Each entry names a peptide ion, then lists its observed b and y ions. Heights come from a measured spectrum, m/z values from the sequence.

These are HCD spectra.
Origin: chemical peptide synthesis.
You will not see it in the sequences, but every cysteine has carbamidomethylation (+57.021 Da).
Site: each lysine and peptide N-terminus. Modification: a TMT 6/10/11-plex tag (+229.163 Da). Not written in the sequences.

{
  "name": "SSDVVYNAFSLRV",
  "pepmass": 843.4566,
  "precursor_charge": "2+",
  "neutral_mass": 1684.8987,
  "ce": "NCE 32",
  "mz_values": [274.187, 317.202, 387.271, 404.234, 474.303, 519.261, 618.330, 621.372, 692.409, 717.398, 784.917, 806.452, 880.461, 969.515, 994.504, 1065.541, 1068.584, 1167.652, 1212.610, 1282.679, 1369.711],
  "intensity_values": [3.6, 21.4, 5.4, 10.7, 7.1, 100.0, 30.3, 5.4, 8.9, 60.7, 44.7, 12.5, 21.4, 21.4, 12.5, 16.1, 25.0, 50.0, 8.9, 8.9, 8.9],
  "annotation": ["y2", "b1", "y3", "b2", "y4", "b3", "b4", "y5", "y6", "b5", "b12^2", "y7", "b6", "y8", "b7", "b8", "y9", "y10", "b9", "y11", "y12"]
}

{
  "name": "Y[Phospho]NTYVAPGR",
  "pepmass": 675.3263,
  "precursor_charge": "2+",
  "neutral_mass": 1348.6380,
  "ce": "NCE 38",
  "mz_values": [175.119, 232.140, 329.193, 400.230, 473.200, 499.299, 587.243, 662.362, 688.290, 763.410, 851.354, 877.453, 950.422, 1021.459],
  "intensity_values": [52.0, 4.0, 100.0, 68.0, 22.0, 21.0, 14.0, 16.0, 23.0, 10.0, 46.0, 17.0, 59.0, 49.0],
  "annotation": ["y1", "y2", "y3", "y4", "b1", "y5", "b2", "y6", "b3", "y7", "b4", "y8", "b5", "b6"]
}

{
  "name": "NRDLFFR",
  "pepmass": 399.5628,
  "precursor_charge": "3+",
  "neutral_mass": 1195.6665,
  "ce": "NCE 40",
  "mz_values": [175.119, 250.661, 308.174, 322.187, 344.213, 364.716, 427.238, 438.250, 469.256, 500.314, 582.340, 615.341, 697.367, 728.425],
  "intensity_values": [100.0, 9.0, 81.0, 43.0, 23.0, 12.0, 2.0, 5.0, 45.0, 1.0, 29.0, 4.0, 11.0, 4.0],
  "annotation": ["y1", "b2^2", "b3^2", "y2", "b1", "b4^2", "y6^2", "b5^2", "y3", "b2", "y4", "b3", "y5", "b4"]
}

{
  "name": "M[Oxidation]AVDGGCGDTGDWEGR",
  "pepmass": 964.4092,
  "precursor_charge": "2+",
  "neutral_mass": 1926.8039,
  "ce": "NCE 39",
  "mz_values": [175.119, 232.140, 361.183, 377.206, 448.243, 547.262, 662.338, 719.311, 820.358, 935.385, 936.412, 992.407, 993.433, 1108.460, 1152.438, 1209.459, 1266.480, 1381.507, 1480.576, 1551.613],
  "intensity_values": [17.0, 47.0, 6.0, 10.0, 7.0, 100.0, 7.0, 10.0, 57.0, 2.0, 1.0, 5.0, 2.0, 2.0, 2.0, 2.0, 26.0, 6.0, 2.0, 4.0],
  "annotation": ["y1", "y2", "y3", "b1", "b2", "y4", "b4", "y6", "y7", "y8", "b7", "y9", "b8", "b9", "y10", "y11", "y12", "y13", "y14", "y15"]
}

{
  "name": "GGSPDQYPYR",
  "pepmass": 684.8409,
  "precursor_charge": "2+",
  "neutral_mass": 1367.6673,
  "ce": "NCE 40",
  "mz_values": [175.119, 287.192, 338.182, 431.245, 435.235, 598.298, 643.325, 726.357, 771.383, 934.447, 938.437, 1194.563],
  "intensity_values": [52.0, 3.0, 4.0, 32.0, 27.0, 11.0, 100.0, 92.0, 57.0, 24.0, 6.0, 10.0],
  "annotation": ["y1", "b1", "y2", "b3", "y3", "y4", "b5", "y5", "b6", "b7", "y7", "b9"]
}

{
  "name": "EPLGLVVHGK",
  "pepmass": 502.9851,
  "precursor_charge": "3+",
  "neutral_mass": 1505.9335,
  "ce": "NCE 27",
  "mz_values": [285.682, 335.216, 359.213, 376.276, 384.750, 433.297, 441.292, 469.803, 537.829, 566.340, 569.350, 570.356, 574.871, 626.371, 669.424, 739.455, 768.493, 838.524, 937.592, 938.598],
  "intensity_values": [100.0, 36.0, 6.0, 7.0, 8.0, 69.0, 1.0, 3.0, 26.0, 4.0, 3.0, 49.0, 6.0, 11.0, 10.0, 25.0, 1.0, 23.0, 21.0, 10.0],
  "annotation": ["y3^2", "y4^2", "b1", "y1", "y5^2", "y2", "y6^2", "y7^2", "b8^2", "b9^2", "b3", "y3", "y9^2", "b4", "y4", "b5", "y5", "b6", "b7", "y7"]
}

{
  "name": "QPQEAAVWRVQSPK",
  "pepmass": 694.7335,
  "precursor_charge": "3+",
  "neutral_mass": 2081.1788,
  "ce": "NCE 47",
  "mz_values": [237.168, 358.229, 376.276, 455.282, 473.328, 560.361, 565.338, 583.340, 685.909, 688.419, 712.383, 783.420, 787.488, 814.460, 854.457, 862.986, 953.525, 1139.605],
  "intensity_values": [4.0, 100.0, 37.0, 3.0, 57.0, 14.0, 1.0, 9.0, 2.0, 5.0, 14.0, 14.0, 5.0, 1.0, 14.0, 3.0, 4.0, 1.0],
  "annotation": ["y2^2", "b1", "y1", "b2", "y2", "y3", "y7^2", "b3", "y10^2", "y4", "b4", "b5", "y5", "y12^2", "b6", "y13^2", "b7", "b8"]
}

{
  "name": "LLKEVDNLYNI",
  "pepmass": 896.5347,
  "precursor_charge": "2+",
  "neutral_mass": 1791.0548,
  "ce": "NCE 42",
  "mz_values": [132.102, 246.145, 343.254, 456.338, 521.357, 578.871, 635.892, 692.434, 773.966, 813.596, 830.987, 942.639, 1156.734, 1270.777],
  "intensity_values": [1.0, 4.0, 22.0, 12.0, 8.0, 100.0, 83.0, 12.0, 2.0, 4.0, 1.0, 5.0, 7.0, 6.0],
  "annotation": ["y1", "y2", "b1", "b2", "b5^2", "b6^2", "b7^2", "b8^2", "b9^2", "b3", "b10^2", "b4", "b6", "b7"]
}

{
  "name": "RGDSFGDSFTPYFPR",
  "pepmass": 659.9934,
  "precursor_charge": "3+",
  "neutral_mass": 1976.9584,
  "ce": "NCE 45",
  "mz_values": [175.119, 193.639, 210.124, 222.150, 272.172, 279.664, 323.180, 340.182, 386.271, 396.714, 419.240, 425.224, 443.293, 482.738, 526.254, 558.320, 565.269, 582.303, 599.788, 645.352, 650.312, 679.356, 780.404, 849.442, 927.472, 964.469, 1014.504, 1051.501, 1186.553, 1198.569, 1420.653],
  "intensity_values": [32.0, 5.0, 2.0, 3.0, 34.0, 71.0, 10.0, 4.0, 10.0, 6.0, 21.0, 11.0, 3.0, 100.0, 22.0, 17.0, 1.0, 33.0, 5.0, 5.0, 3.0, 64.0, 9.0, 8.0, 5.0, 43.0, 8.0, 9.0, 2.0, 1.0, 1.0],
  "annotation": ["y1", "b1^2", "y3^2", "b2^2", "y2", "b3^2", "b4^2", "y5^2", "b1", "b5^2", "y3", "b6^2", "b2", "b7^2", "b8^2", "b3", "y9^2", "y4", "b9^2", "b4", "b10^2", "y5", "y6", "b6", "y7", "b7", "y8", "b8", "y10", "b9", "y12"]
}

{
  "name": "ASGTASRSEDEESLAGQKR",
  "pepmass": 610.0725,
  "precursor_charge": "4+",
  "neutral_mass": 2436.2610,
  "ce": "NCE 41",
  "mz_values": [175.119, 266.692, 301.207, 359.232, 388.239, 394.751, 430.743, 445.261, 451.293, 494.809, 538.780, 546.308, 559.330, 596.294, 617.346, 623.851, 660.815, 681.365, 684.017, 704.378, 713.028, 717.457, 725.336, 745.886, 755.057, 768.852, 788.494, 789.402, 825.394, 860.913, 889.424, 953.453],
  "intensity_values": [48.1, 3.7, 14.8, 7.4, 7.4, 11.1, 18.5, 14.8, 7.4, 48.1, 14.8, 44.4, 29.6, 100.0, 37.0, 74.1, 40.7, 33.3, 3.7, 14.8, 18.5, 7.4, 51.9, 18.5, 37.0, 59.3, 11.1, 48.1, 14.8, 7.4, 7.4, 3.7],
  "annotation": ["y1", "y2^2", "b1", "y4^2", "b2", "y5^2", "b7^2", "b3", "y6^2", "y7^2", "b9^2", "b4", "y8^2", "b10^2", "b5", "y9^2", "b11^2", "y10^2", "y17^3", "b6", "y18^3", "y4", "b12^2", "y11^2", "b18^3", "b13^2", "y5", "y12^2", "b14^2", "b15^2", "b16^2", "b17^2"]
}